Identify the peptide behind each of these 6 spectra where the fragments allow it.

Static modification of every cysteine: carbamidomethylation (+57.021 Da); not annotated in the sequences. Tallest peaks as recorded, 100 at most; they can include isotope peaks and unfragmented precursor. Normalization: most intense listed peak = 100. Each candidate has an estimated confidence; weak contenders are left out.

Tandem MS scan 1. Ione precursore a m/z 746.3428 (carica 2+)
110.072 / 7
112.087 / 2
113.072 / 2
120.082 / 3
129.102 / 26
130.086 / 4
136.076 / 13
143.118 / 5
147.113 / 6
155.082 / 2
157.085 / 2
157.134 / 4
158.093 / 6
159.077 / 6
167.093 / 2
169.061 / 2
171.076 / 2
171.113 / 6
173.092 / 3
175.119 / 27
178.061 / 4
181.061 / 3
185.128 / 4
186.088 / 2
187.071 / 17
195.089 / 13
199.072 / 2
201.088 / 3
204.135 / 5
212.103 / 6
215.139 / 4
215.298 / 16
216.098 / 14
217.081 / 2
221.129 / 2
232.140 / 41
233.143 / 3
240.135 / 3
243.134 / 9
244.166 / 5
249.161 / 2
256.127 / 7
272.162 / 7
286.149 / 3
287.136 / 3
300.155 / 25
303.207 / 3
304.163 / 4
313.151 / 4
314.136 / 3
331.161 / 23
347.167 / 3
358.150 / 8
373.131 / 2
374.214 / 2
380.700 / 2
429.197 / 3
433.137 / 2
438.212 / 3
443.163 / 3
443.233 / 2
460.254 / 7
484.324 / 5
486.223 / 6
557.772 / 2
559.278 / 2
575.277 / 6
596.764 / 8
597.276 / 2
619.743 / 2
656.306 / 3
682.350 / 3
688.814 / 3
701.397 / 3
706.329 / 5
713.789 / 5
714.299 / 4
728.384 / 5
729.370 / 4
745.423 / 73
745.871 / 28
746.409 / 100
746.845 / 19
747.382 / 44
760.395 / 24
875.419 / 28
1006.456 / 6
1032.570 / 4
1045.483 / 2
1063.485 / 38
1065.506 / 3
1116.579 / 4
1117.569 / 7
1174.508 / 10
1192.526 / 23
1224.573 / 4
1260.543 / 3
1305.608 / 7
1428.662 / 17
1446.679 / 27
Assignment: DAIEGMN(+0.98)GKDLDGR
Confidence in the match: near certain, 99%
Also possible: none close
PTMs: deamidation on N7
Elemental formula: C59H98N18O25S
Monoisotopic mass: 1490.6671 Da
Intensity explained: 36%
Order not fixed by the main ion series: D1-A2, G8-K9
Fragment ions:
- y1, 175.12
- y2, 232.14
- y3, 347.17
- y4, 460.25
- y5, 575.28
- y7, 760.40
- y7²⁺, 380.70
- y8, 875.42
- y8²⁺, 438.21
- y9, 1006.46
- y10, 1063.49
- y11, 1192.53
- y11²⁺, 596.76
- y12, 1305.61
- b2, 187.07
- b3, 300.16
- b4, 429.20
- b5, 486.22
- b12, 1260.54
- y1-NH3, 158.09
- y10-H2O, 1045.48
- y11-H2O, 1174.51
- b2-H2O, 169.06
- a2, 159.08
- a3, 272.16
- internal-AI-CO, 157.13
- internal-AI, 185.13
- internal-IE-CO, 215.14
- internal-IE, 243.13
- internal-EGMN(+0.98), 433.14
- immonium R-NH3, 112.09
- y2 iso1, 233.14

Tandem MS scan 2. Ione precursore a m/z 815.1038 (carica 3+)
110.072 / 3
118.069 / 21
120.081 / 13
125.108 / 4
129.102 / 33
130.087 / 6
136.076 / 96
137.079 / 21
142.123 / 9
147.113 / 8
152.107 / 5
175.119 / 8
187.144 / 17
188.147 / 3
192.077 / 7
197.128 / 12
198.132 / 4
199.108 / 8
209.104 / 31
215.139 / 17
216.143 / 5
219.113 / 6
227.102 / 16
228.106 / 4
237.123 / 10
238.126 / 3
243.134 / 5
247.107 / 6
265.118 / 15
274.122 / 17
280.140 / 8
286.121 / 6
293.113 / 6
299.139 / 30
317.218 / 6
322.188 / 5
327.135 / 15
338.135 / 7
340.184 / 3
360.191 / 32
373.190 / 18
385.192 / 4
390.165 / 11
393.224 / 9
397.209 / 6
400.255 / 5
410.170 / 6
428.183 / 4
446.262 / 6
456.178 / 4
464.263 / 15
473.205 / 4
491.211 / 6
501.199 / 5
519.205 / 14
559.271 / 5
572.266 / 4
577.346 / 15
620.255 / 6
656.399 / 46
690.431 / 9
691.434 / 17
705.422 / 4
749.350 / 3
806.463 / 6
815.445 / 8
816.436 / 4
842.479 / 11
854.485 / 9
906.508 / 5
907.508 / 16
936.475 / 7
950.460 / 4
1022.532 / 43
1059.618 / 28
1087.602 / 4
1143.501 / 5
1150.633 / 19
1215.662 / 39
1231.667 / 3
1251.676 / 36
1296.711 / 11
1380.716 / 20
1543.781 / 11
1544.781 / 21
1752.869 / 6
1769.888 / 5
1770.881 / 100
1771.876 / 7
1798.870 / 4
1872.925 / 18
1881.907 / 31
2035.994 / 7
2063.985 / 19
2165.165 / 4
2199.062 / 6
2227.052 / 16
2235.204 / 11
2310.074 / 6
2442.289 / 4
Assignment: AHAS(+27.99)TEGVTNFLKPSVAGFLLQK
Confidence in the match: long shot, 15%
Also possible: AHASTEGVT(+27.99)NFLKPSVAGFLLQK (long shot, 10%); AHAST(+27.99)EGVTNFLKPSVAGFLLQK (long shot, 10%)
Positional isomers that this scan does not fully resolve.
Fragment ions, assuming the first:
- y1, 147.11
- y6, 705.42
- y10, 1059.62
- y21, 2235.20
- b2, 209.10
- b3, 280.14
- b11, 1143.50
- b11²⁺, 572.27
- y1-H2O, 129.10
- y1-NH3, 130.09
- immonium H, 110.07
- immonium F, 120.08

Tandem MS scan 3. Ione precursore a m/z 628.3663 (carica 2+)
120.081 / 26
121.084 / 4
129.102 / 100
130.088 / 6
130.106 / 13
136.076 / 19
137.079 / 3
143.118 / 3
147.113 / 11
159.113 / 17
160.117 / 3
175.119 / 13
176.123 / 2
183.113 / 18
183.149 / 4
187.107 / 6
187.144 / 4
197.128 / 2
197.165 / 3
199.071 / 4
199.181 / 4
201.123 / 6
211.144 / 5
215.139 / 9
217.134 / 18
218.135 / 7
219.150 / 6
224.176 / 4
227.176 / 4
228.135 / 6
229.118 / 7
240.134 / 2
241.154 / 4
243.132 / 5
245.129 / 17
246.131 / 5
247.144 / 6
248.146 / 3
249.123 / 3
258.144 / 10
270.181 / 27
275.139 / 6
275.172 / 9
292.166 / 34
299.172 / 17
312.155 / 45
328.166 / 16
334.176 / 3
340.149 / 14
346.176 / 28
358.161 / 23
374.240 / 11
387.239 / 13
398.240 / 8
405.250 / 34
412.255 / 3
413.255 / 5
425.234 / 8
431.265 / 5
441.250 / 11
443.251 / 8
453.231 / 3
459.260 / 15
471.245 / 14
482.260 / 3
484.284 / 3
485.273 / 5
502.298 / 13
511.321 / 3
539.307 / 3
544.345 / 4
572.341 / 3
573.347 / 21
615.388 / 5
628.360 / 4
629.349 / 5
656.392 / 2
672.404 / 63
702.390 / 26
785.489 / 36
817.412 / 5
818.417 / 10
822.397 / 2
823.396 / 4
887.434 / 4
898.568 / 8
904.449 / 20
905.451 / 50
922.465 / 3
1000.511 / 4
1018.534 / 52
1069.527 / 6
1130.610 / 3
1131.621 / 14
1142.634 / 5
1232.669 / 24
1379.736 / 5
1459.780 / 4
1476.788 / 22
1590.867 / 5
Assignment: LS(+27.99)ELLGIQVQK
Confidence in the match: toss-up, 60%
Also possible: none close
Fragment ions:
- y1, 147.11
- y2, 275.17
- y3, 374.24
- y4, 502.30
- y5, 615.39
- y6, 672.40
- y7, 785.49
- y8, 898.57
- y10, 1142.63
- b2, 229.12
- b3, 358.16
- b4, 471.25
- y1-H2O, 129.10
- y1-NH3, 130.09
- y2-NH3, 258.14
- y4-NH3, 485.27
- b3-H2O, 340.15
- b4-H2O, 453.23
- a2, 201.12
- a4, 443.25
- internal-GIQ, 299.17
- internal-GIQV, 398.24
- internal-LGIQ, 412.26
- y1-H2O iso1, 130.11

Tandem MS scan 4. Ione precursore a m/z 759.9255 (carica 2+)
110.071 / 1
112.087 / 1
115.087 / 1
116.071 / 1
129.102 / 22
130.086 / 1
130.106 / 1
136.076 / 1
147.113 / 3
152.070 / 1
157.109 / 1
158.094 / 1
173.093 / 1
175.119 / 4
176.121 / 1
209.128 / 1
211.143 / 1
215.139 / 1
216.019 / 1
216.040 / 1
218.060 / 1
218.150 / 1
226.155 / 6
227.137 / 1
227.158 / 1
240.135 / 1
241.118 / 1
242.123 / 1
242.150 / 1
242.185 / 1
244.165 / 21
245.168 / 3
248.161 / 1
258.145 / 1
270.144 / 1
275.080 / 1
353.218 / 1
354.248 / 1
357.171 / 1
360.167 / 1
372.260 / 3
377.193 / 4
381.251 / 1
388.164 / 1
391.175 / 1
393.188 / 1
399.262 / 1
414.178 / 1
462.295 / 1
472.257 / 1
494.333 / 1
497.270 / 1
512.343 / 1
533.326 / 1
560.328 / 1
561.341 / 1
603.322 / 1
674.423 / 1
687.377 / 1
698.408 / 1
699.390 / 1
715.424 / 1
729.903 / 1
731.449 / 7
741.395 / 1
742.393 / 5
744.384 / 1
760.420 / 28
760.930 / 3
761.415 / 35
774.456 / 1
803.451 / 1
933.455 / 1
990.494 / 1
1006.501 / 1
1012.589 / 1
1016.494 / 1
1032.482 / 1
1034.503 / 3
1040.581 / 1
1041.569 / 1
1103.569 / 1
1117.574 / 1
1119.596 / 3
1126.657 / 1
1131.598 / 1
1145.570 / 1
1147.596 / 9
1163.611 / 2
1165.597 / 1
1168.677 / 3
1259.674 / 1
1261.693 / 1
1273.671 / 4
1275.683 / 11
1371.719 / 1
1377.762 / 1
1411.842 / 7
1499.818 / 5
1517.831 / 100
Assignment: YGRP(+15.99)LLGCTIKPK
Confidence in the match: long shot, 30%
Also possible: none close
Fragment ions:
- y1, 147.11
- y2, 244.17
- y3, 372.26
- y7, 803.45
- b3, 377.19
- b5, 603.32
- b8, 933.46
- b9, 1034.50
- b10, 1147.60
- b11, 1275.68
- y1-H2O, 129.10
- y1-NH3, 130.09
- y2-H2O, 226.16
- y2-NH3, 227.14
- y3-H2O, 354.25
- y9-NH3, 1012.59
- b3-NH3, 360.17
- b9-H2O, 1016.49
- a10, 1119.60
- immonium R-NH3, 112.09
- immonium Y, 136.08
- y1-H2O iso1, 130.11
- y2-H2O iso1, 227.16
- y2 iso1, 245.17

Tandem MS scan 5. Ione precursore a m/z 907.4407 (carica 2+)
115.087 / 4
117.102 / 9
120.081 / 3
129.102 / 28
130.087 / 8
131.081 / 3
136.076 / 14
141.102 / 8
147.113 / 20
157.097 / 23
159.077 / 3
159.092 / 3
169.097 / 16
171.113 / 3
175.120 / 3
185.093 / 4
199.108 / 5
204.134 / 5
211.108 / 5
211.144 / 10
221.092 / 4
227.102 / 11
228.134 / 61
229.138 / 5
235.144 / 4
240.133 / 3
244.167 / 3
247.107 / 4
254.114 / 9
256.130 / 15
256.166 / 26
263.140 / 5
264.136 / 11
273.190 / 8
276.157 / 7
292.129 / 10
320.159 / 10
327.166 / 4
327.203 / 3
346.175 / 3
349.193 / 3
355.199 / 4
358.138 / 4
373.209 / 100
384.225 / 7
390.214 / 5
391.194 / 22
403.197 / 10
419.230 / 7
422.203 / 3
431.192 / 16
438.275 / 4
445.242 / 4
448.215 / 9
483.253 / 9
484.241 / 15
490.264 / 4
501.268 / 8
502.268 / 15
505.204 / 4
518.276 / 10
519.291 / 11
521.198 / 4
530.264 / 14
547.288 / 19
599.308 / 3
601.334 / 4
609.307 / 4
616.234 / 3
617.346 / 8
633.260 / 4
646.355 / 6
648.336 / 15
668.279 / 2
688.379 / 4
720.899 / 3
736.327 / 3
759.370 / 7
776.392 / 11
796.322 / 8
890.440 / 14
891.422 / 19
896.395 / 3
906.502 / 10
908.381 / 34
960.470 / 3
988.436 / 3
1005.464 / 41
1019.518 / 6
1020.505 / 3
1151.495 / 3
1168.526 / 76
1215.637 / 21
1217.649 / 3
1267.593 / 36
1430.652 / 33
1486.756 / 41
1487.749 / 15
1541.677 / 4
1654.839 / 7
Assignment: GVVQYVYNN(+0.98)QFQPEK
Confidence in the match: likely, 70%
Also possible: GVVQYVYN(+0.98)NQFQPEK (long shot, 25%)
Positional isomers that this scan does not fully resolve.
Fragment ions, assuming the first:
- y1, 147.11
- y2, 276.16
- y3, 373.21
- y4, 501.27
- y5, 648.34
- y6, 776.39
- y7, 891.42
- y8, 1005.46
- y9, 1168.53
- y10, 1267.59
- y11, 1430.65
- b2, 157.10
- b3, 256.17
- b4, 384.23
- b5, 547.29
- b6, 646.36
- y1-NH3, 130.09
- y3-H2O, 355.20
- y4-H2O, 483.25
- y4-NH3, 484.24
- y6-NH3, 759.37
- y8-NH3, 988.44
- y9-NH3, 1151.50
- b5-NH3, 530.26
- a2, 129.10
- a5, 519.29
- internal-PE-CO, 199.11
- internal-PE, 227.10
- internal-VQ, 228.13
- internal-YV-CO, 235.14
- internal-YV, 263.14
- internal-QY-CO, 264.14
- internal-QY, 292.13
- internal-VVQ, 327.20
- internal-NN(+0.98)Q, 358.14
- internal-VVQY, 490.26
- internal-NN(+0.98)QF, 505.20
- internal-YNN(+0.98)Q, 521.20
- immonium F, 120.08
- immonium Y, 136.08
- internal-VQ iso1, 229.14

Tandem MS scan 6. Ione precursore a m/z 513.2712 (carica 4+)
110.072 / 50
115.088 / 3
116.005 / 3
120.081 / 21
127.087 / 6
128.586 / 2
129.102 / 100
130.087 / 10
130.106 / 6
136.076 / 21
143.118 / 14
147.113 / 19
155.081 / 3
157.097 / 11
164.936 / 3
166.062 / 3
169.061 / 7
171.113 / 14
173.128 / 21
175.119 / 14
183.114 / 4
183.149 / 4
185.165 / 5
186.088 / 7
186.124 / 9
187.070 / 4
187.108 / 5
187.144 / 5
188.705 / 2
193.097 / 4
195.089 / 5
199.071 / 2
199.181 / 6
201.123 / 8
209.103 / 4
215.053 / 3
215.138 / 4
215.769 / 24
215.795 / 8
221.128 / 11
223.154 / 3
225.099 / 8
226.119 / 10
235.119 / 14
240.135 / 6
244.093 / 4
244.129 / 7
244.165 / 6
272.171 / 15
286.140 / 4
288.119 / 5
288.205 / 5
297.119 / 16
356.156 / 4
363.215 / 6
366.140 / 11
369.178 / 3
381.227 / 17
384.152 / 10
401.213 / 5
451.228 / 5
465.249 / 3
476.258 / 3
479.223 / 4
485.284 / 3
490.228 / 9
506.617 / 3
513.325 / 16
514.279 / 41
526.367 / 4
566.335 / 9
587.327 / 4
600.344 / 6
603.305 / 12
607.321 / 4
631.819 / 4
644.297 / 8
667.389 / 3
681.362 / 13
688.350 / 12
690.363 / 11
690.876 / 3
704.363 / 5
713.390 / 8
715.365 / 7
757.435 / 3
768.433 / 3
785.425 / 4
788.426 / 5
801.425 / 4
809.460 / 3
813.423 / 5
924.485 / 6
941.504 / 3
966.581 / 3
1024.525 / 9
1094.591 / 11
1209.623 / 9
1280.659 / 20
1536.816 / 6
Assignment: EGQSIGVVADGLDKN(+0.98)GKPHK
Confidence in the match: near certain, 99%
Also possible: none close
PTMs: deamidation on N15
Elemental formula: C87H144N26O31
Monoisotopic mass: 2049.0491 Da
Intensity explained: 37%
Order not fixed by the main ion series: E1-G2, Q3-V7, G11-L12, G16-K17, P18-H19
Fragment ions:
- y1, 147.11
- y3, 381.23
- y5, 566.34
- y6, 681.36
- y7, 809.46
- y8, 924.49
- y10, 1094.59
- y11, 1209.62
- y12, 1280.66
- y13²⁺, 690.36
- b2, 187.07
- y1-H2O, 129.10
- y1-NH3, 130.09
- y3-H2O, 363.22
- y12-H2O²⁺, 631.82
- b2-H2O, 169.06
- b3-H2O, 297.12
- b4-H2O, 384.15
- internal-ADG, 244.09
- internal-VAD, 286.14
- immonium H, 110.07
- y1-H2O iso1, 130.11

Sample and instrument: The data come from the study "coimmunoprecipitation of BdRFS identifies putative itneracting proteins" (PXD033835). The biological material was derived from Brachypodium distachyon. The study looks for proteins that interact with the Brachypodium distachyon Regulator of Stress and Flowering protein (BdRFS) in healthy leaf tissue. An N-terminally His-SUMO-tagged BdRFS, truncated by its first 45 residues to make it soluble, was used as bait for co-immunoprecipitation, and the eluted proteins were identified by LC-MS/MS. Protease for the digest: trypsin. Mass spectrometer used: Q Exactive HF. Fragment m/z values are singly charged equivalents where a charge could be assigned, and as recorded otherwise.